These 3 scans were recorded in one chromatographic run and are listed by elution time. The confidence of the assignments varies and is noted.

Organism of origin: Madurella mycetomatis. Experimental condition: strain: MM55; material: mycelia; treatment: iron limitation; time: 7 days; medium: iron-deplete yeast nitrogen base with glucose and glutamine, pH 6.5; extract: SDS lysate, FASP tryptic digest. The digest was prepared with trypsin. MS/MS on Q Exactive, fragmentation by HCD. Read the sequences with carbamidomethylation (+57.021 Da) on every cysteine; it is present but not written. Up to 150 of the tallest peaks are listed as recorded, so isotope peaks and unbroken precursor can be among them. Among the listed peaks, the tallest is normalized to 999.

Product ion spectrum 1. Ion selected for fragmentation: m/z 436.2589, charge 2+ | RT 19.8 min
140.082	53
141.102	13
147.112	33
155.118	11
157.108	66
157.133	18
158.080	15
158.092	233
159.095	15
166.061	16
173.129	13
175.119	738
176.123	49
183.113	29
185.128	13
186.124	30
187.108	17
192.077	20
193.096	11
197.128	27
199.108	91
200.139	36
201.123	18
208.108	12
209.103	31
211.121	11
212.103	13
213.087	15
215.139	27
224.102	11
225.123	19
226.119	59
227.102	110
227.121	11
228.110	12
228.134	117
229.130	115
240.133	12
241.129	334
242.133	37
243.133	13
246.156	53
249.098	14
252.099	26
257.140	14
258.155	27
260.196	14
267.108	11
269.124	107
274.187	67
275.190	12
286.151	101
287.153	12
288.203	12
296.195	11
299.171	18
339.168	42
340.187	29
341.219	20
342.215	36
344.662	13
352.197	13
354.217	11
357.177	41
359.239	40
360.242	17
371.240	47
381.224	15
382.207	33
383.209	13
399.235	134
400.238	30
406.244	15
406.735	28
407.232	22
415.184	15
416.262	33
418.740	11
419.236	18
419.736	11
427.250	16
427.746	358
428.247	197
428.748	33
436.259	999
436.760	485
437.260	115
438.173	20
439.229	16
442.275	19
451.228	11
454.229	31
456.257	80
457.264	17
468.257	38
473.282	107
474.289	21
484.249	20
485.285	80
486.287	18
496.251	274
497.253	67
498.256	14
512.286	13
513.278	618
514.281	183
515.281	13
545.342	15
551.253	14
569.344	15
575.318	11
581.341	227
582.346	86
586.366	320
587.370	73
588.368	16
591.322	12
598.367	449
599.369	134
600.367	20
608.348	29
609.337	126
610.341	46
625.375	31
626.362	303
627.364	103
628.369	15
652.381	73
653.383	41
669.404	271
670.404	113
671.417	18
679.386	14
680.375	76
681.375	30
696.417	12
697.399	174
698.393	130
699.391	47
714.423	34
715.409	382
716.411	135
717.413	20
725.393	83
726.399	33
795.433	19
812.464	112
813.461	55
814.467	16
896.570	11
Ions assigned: 157.108 [y1-18], 157.133 [int. LA-28], 158.092 [y1-17], 159.095 [y1-17+i], 175.119 [y1], 176.123 [y1+i], 185.128 [int. LA], 200.139 [int. LN-28], 215.139 [int. EL-28], 225.123 [int. EL-18], 228.134 [int. LN], 229.130 [y2-17], 243.133 [int. EL], 246.156 [y2], 257.140 [b4(2+)], 258.155 [a2], 269.124 [b2-17], 286.151 [b2], 287.153 [b2+i], 299.171 [int. NLA], 339.168 [int. ELN-18], 341.219 [int. LNL], 342.215 [y3-17], 357.177 [int. ELN], 359.239 [y3], 360.242 [y3+i], 371.240 [a3], 381.224 [b3-18], 382.207 [b3-17], 383.209 [b3-17+i], 399.235 [b3], 400.238 [b3+i], 427.250 [prec-18(2+)], 427.746 [prec-17(2+)], 428.247 [prec-17(2+)+i], 428.748 [prec-17(2+)+2i], 436.259 [prec(2+)], 436.760 [prec(2+)+i], 437.260 [prec(2+)+2i], 456.257 [y4-17], 457.264 [y4-17+i], 473.282 [y4], 474.289 [y4+i], 485.285 [a4], 486.287 [a4+i], 496.251 [b4-17], 497.253 [b4-17+i], 498.256 [b4-17+2i], 513.278 [b4], 514.281 [b4+i], 515.281 [b4+2i], 569.344 [y5-17], 586.366 [y5], 587.370 [y5+i], 598.367 [a5], 599.369 [a5+i], 600.367 [a5+2i], 608.348 [b5-18], 609.337 [b5-17], 610.341 [b5-17+i], 626.362 [b5], 627.364 [b5+i], 628.369 [b5+2i], 669.404 [a6], 670.404 [a6+i], 679.386 [b6-18], 680.375 [b6-17], 681.375 [b6-17+i], 697.399 [b6], 715.409 [y6], 716.411 [y6+i], 717.413 [y6+2i]
Top candidate: RELNLAR, probability 99%
Precursor mass error: -0.3 ppm
Taxon: Madurella mycetomatis

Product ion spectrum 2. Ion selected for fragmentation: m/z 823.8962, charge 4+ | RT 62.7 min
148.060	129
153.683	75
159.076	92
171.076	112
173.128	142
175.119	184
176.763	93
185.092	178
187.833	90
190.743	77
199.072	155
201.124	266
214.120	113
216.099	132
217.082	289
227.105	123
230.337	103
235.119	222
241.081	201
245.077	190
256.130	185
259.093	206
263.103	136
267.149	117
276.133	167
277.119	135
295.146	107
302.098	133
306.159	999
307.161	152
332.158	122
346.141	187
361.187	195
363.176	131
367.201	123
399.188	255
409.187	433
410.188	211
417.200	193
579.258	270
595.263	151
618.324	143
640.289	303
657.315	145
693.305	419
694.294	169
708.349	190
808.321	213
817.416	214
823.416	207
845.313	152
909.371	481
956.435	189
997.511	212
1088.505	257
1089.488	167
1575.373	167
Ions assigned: 175.119 [y1], 185.092 [b2], 256.130 [b3], 276.133 [int. FGA], 306.159 [y2], 307.161 [y2+i], 361.187 [b7(2+)], 363.176 [int. PHQ], 579.258 [y5], 693.305 [y6], 808.321 [y7], 817.416 [b8-17], 909.371 [y8]
Top candidate: SPALHNTLFGATGLPHQYSLFETDNASDMR as its M+2 isotope, probability 90%
Taxon: Madurella mycetomatis

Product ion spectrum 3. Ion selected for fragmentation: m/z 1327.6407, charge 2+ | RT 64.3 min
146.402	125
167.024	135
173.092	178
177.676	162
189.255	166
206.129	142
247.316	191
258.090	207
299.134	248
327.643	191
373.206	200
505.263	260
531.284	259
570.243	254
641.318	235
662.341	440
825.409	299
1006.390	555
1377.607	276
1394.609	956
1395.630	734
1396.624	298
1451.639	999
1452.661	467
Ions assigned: 173.092 [int. AT], 531.284 [b6], 570.243 [int. PPCNT], 662.341 [y6], 825.409 [y7], 1377.607 [y12-17], 1394.609 [y12], 1451.639 [y13]
Top candidate: TSATGLTADLSLAGPPCNTYGTDLEK as its M+1 isotope, probability 55%